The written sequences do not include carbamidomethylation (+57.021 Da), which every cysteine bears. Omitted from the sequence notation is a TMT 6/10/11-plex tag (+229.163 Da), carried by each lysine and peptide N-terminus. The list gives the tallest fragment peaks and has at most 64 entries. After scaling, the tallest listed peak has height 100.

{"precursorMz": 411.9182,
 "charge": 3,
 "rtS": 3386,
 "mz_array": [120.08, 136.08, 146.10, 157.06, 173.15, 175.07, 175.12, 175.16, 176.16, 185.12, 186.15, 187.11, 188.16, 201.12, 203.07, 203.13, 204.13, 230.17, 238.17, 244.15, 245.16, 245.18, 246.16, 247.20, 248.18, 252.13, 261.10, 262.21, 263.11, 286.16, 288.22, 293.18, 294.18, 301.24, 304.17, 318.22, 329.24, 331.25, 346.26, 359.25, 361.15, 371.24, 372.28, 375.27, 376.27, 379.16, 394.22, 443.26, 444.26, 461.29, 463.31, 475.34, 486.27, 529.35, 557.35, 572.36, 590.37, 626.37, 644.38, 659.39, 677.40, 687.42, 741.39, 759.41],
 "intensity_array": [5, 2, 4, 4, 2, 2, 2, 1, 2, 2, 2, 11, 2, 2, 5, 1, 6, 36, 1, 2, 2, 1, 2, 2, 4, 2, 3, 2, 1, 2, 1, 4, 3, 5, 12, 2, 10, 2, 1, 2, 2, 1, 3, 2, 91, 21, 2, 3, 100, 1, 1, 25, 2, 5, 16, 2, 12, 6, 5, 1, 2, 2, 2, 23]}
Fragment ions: 376.27 [y1 +K], 475.34 [y2 +V], 238.17 [y2++], 590.37 [y3 +D], 677.40 [y4 +S], 329.24 [b1 +V], 444.26 [b2 +D], 557.35 [b3 +I], 644.38 [b4 +S], 759.41 [b5 +D], 359.25 [y1-NH3], 572.36 [y3-H2O], 659.39 [y4-H2O], 626.37 [b4-H2O], 741.39 [b5-H2O], 301.24 [a1], 529.35 [a3], 175.07 [int(SD-CO)], 201.12 [int(IS)], 203.07 [int(SD)], 230.17 [intact tag]
Sequence: VDISDVK
Certainty: 99%
Alternative assignments: none found
Modified residues: only the fixed ones; Elemental formula: C49[13C]8H98N10[15N]2O17; Mass error: -4.4 ppm; Backbone bonds with an ion: 6 of 6; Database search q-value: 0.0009; Protein's organism: Mus musculus; Precursor neutral mass: 1232.733 Da; Order not shown by the fragments: none

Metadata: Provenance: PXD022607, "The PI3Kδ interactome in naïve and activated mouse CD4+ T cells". The specimen is from Mus musculus. Recorded for this sample: material: CD4+ T cell blasts; extract: streptavidin affinity purification; mixed: p110δ-AviTag vs control pull-down, unstimulated vs TCR-stimulated. Enzyme: trypsin. How were the spectra acquired? On Q Exactive Plus, using HCD.